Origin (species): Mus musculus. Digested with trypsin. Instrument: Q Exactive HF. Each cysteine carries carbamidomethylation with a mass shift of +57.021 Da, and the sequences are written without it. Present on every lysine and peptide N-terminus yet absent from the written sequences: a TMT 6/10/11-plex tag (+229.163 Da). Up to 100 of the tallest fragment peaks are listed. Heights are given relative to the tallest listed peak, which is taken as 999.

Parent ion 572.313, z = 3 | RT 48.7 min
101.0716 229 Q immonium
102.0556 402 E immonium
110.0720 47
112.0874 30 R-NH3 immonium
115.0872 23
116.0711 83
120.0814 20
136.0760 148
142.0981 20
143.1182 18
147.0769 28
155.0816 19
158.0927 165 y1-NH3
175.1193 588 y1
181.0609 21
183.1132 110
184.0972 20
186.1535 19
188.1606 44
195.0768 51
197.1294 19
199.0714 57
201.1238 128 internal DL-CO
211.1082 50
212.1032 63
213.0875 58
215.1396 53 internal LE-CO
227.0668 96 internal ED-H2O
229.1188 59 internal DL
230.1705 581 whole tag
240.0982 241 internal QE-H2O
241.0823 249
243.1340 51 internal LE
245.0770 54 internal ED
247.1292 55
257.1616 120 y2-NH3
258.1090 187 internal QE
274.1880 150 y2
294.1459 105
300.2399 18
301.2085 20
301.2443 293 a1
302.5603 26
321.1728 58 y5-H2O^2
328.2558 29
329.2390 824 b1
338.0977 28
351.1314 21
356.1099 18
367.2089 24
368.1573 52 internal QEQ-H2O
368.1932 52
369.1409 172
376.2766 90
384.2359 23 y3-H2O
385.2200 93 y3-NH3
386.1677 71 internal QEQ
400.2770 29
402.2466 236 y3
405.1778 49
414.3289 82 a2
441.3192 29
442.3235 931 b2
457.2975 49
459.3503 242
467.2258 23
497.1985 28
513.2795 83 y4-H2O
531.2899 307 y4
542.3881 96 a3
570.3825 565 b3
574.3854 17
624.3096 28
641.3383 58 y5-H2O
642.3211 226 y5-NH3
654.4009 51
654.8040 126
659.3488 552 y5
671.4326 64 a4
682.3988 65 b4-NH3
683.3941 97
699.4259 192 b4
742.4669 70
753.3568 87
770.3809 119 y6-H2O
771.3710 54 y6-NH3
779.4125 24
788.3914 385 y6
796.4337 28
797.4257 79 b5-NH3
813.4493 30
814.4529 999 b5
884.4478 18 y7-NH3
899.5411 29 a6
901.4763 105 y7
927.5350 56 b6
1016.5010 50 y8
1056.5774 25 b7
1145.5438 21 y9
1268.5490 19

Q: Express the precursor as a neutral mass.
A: Mass (neutral) 1713.917 Da, computed as (m/z − 1.00728) × 3.

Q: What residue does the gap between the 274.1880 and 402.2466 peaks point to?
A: Gap 128.0586: glutamine (Q), residue mass 128.0586.

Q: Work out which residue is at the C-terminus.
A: Arginine, symbol R.

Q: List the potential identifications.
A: VLQEDLEQEQVR (99%)

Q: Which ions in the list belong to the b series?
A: b1, b2, b3, b4, b5, b6 and b7.

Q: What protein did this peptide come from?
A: Dystrophin (Dmd, P11531), residues 497 to 508.